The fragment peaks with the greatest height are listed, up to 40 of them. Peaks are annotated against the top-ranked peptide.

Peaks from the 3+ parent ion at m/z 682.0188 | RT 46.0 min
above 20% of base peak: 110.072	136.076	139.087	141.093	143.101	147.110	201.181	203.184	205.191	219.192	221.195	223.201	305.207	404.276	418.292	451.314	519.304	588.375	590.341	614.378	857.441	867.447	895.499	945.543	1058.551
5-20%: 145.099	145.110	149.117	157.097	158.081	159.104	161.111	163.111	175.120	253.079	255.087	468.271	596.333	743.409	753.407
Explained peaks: 451.314: y1 +K[iTRAQ8plex] | 614.378: y2 +Y | 404.276: b1 +[iTRAQ8plex]-V | 519.304: b2 +N[Deamidated] | 590.341: b3 +A | 753.407: b4 +Y | 867.447: b5 +N | 136.076: imm(Y)
Proposed peptide: [iTRAQ8plex]-VN[Deamidated]AYNISESM[Oxidation]YK[iTRAQ8plex] - firm, 99%
Elemental formula: C76[13C]14H142N20[15N]2O29S | Theoretical neutral mass: 2043.0444 Da | Intensity explained: 33% | Stretches of unproven order: I6-M10

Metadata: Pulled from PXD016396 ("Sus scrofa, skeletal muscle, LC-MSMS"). Origin (species): Sus scrofa domesticus. Recorded for this sample: run type: fraction series; strain: Duroc x Landrace x Large White crossbred; material: longissimus dorsi skeletal muscle; multiplexed diets: control (1.31% lysine), lysine deficiency (0.83% lysine), lysine rescue, pooled reference; fraction: 10. Protease: trypsin. MS/MS on Orbitrap Fusion, fragmentation by HCD.